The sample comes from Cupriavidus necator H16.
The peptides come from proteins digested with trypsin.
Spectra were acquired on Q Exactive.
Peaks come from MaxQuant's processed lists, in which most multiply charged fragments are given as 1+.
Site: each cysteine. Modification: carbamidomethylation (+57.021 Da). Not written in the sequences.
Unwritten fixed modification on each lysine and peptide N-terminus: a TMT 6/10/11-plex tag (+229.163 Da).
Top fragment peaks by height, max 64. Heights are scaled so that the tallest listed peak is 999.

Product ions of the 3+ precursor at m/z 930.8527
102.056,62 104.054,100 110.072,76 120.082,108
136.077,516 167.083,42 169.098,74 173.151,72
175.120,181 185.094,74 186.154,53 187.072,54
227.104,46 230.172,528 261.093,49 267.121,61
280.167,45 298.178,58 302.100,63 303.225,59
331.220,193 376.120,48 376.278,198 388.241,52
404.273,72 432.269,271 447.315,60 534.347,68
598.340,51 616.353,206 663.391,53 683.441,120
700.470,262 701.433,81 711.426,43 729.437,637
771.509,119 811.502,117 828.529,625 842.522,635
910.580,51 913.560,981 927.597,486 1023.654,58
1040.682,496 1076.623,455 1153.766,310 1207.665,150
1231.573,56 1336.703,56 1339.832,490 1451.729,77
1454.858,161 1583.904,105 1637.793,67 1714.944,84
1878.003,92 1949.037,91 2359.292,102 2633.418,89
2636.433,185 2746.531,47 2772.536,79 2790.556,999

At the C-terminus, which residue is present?
Residue: arginine (R).

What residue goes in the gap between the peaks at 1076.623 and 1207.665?
The separation is 131.042, consistent with methionine (M) at residue mass 131.040.

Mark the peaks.
102.06 -> immonium E, 104.05 -> immonium M, 136.08 -> immonium Y, 167.08 -> internal-PS-H2O, 169.10 -> internal-AP, 175.12 -> y1, 185.09 -> internal-PS, 187.07 -> internal-GE, 230.17 -> tag ion, 261.09 -> internal-ME, 280.17 -> internal-PSI-H2O, 298.18 -> internal-PSI, 302.10 -> internal-EDG, 303.23 -> a1, 331.22 -> b1, 376.12 -> internal-MED, 404.27 -> a2, 432.27 -> b2, 598.34 -> b4-H2O, 616.35 -> b4, 683.44 -> y4-NH3, 700.47 -> y4, 711.43 -> b5-H2O, 729.44 -> b5, 771.51 -> y5, 811.50 -> y6-NH3, 828.53 -> y6, 842.52 -> b6, 910.58 -> y7-NH3, 913.56 -> b7, 927.60 -> y7, 1023.65 -> y8-NH3, 1040.68 -> y8, 1076.62 -> b8, 1153.77 -> y9, 1207.67 -> b9, 1336.70 -> b10, 1339.83 -> y11, 1451.73 -> b11, 1454.86 -> y12, 1583.90 -> y13, 1637.79 -> b13, 1714.94 -> y14, 1878.00 -> y15, 1949.04 -> y16, 2359.29 -> y20, 2790.56 -> prec

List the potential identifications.
TTPSIIAYMEDGEILVGAPAKR
Confidence: firm

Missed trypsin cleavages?
1 missed: after K21.

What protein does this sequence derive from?
Chaperone protein DnaK (dnaK, Q0K757), residues 35 to 56.